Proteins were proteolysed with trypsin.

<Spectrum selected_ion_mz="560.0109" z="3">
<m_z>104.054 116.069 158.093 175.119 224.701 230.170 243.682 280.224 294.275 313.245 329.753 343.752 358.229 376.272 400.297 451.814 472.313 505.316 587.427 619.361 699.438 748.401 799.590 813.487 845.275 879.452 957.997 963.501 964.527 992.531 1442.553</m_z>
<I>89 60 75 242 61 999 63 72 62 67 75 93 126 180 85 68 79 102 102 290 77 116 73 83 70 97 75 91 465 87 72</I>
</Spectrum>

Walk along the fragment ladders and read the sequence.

The 3+ precursor at m/z 560.0109 corresponds to a neutral mass of 1677.011 Da.

Reading the y ions from the C-terminus, with water plus a proton (19.018) as the start:
y1 376.272: +357.254 = K(+229.16)
y2 505.316: +129.044 = E
y3 619.361: +114.045 = N
y4 748.401: +129.040 = E
y5 879.452: +131.051 = M
y6 992.531: +113.079 = L/I
Last y ion to MH+: 685.49 = a gap, perhaps K(+229.16) + V, after taking off the terminal +229.16

b series from the N-terminal end, starting value H+ (1.007):
b1 587.427: +586.420 = K(+229.16) with the terminal +229.16
b3 799.590: +212.163 = a gap, perhaps L/I + V

Joining the ladders at b 587.427 and y 992.531: 99.07 = V

The peptide [TMT6plex]-K[TMT6plex]VLMENEK[TMT6plex] is the match, with a theoretical mass of 1677.010 Da. The ladders do not distinguish L from I.

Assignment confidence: 99%
Fragment matches:
  230.17 intact tag
  619.36 y3
  376.27 y1
  748.40 y4
  587.43 b1
  505.32 y2
  879.45 y5
  343.75 b2 2+
  104.05 imm M
  992.53 y6
  400.30 b3 2+
  799.59 b3